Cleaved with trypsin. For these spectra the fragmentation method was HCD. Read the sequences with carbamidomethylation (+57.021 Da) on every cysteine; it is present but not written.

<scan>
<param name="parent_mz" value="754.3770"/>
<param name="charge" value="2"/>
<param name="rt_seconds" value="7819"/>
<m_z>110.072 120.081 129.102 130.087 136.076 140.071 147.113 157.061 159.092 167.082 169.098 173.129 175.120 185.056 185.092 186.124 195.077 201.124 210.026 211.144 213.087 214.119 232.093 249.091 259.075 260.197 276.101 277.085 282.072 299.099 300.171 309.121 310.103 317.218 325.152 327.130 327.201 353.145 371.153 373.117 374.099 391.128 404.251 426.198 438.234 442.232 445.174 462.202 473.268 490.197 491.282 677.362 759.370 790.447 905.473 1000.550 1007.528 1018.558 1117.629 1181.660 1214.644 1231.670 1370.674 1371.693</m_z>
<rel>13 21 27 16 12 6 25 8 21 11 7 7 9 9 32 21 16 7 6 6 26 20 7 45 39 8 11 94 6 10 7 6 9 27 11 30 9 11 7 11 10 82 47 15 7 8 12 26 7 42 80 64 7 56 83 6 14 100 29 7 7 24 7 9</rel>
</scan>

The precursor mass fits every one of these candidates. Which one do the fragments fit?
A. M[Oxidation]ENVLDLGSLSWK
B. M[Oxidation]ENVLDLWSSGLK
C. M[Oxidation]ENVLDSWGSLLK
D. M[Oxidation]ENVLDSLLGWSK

B
Matched b and y ions by option: 10 for A, 14 for B, 10 for C and 9 for D.

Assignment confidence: very strong
Assigned peaks: 129.102: y1-H2O+, 130.087: y1-NH3+, 147.113: y1+, 159.092: imm(W), 186.124: int(NV-CO), 213.087: b2-CH4SO+, 214.119: int(NV), 232.093: int(SSG), 249.091: a2+, 259.075: b2-H2O+, 260.197: y2+, 277.085: b2+, 300.171: int(LW), 317.218: y3+, 327.130: b3-CH4SO+, 327.201: int(NVL), 373.117: b3-H2O+, 374.099: b3-NH3+, 391.128: b3+, 404.251: y4+, 426.198: b4-CH4SO+, 442.232: int(NVLD), 462.202: a4+, 473.268: y5-H2O+, 490.197: b4+, 491.282: y5+, 677.362: y6+, 790.447: y7+, 905.473: y8+, 1000.550: y9-H2O+, 1018.558: y9+, 1117.629: y10+, 1214.644: y11-NH3+, 1231.670: y11+